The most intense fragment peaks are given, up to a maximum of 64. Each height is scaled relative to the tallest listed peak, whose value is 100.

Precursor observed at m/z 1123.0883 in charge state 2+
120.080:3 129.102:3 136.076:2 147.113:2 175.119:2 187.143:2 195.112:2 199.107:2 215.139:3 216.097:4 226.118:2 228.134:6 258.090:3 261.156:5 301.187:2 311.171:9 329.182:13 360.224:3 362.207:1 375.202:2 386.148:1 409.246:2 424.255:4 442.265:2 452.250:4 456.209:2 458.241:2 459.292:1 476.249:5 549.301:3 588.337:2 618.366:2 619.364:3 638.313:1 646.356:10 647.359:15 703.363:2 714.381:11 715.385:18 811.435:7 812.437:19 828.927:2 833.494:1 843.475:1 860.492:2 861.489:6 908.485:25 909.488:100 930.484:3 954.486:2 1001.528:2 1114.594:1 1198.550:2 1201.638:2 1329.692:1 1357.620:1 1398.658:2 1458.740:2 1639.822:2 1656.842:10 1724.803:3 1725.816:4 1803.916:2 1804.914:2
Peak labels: 147.11 -> y(1), 261.16 -> y(2), 360.22 -> y(3), 459.29 -> y(4), 588.34 -> y(5), 703.36 -> y(6), 930.48 -> y(8), 1001.53 -> y(9), 1114.59 -> y(10), 1201.64 -> y(11), 1329.69 -> y(12), 1458.74 -> y(13), 1656.84 -> y(15), 828.93 -> y(15)++, 1803.92 -> y(16), 228.13 -> b(2), 329.18 -> b(3), 442.27 -> b(4), 129.10 -> y(1)-H2O, 549.30 -> y(10)-NH3++, 311.17 -> b(3)-H2O, 424.26 -> b(4)-H2O, 1639.82 -> b(15)-H2O, 301.19 -> a(3), 362.21 -> internal TLF, 456.21 -> internal PTEQ, 476.25 -> internal NTLF, 120.08 -> imm(F), 1804.91 -> y(16) 13C
Candidate peptides: {"INTLFPTEQSLANIDEVVNK": "firm"}
Formula: C99H161N25O34
Theoretical neutral mass: 2244.1638 Da
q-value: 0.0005
Protein's organism: Homo sapiens
Precursor neutral mass: 2244.162 Da
Specificity: one end was not made by the enzyme
Residues the ladder does not order: I1-N2, P6-T7, N13-I14

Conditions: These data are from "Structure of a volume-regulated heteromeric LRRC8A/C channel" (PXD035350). Species listed for the study: Homo sapiens and Mus musculus. The protein sample was treated with trypsin for digestion. Spectra were acquired on Orbitrap Exploris 480.